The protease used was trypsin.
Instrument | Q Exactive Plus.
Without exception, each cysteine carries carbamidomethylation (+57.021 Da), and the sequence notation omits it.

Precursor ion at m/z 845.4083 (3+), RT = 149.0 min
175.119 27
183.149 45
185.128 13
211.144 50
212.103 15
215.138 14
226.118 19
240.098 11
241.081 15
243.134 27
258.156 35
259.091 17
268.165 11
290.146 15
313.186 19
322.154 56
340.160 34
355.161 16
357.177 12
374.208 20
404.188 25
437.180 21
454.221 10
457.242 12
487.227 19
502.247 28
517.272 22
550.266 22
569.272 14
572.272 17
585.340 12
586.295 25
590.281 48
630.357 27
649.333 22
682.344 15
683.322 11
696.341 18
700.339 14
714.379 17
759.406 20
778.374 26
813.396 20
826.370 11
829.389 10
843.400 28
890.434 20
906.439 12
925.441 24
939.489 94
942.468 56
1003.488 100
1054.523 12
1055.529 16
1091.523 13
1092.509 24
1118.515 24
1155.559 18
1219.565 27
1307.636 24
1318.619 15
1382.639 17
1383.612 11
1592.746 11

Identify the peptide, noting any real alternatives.
IENPNQFVPLYTDPQEVLDM[+15.9949]R
How sure: high, 90%
Also possible: none found

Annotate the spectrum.
1003.488 y8; 939.489 y8-CH4SO; 322.154 y2; 942.468 b8; 590.281 int(PLYTD); 258.156 y2-CH4SO; 340.160 int(PNQ); 843.400 b7; 502.247 y8²⁺; 1219.565 y10; 243.134 b2; 175.119 y1; 778.374 y6; 586.295 int(PNQFV); 1118.515 y9; 925.441 b8-NH3; 649.333 y5; 550.266 y4; 437.180 y3; 374.208 int(PLY); 487.227 int(PNQF); 1155.559 y10-CH4SO; 714.379 y6-CH4SO; 355.161 int(PQE); 682.344 int(PQEVLD); 1318.619 y11-CH4SO; 215.138 a2; 906.439 y7; 357.177 b3; 585.340 y5-CH4SO; 1054.523 y9-CH4SO; 826.370 b7-NH3
Probably co-isolated: IAQLEEELEEEQSNMELLNDR/3 at m/z 844.73, with 185.128 b2; 290.146 y2; 313.186 b3; 404.188 y3; 517.272 y4; 630.357 y5; 813.396 b7; 890.434 y7; 1055.529 b9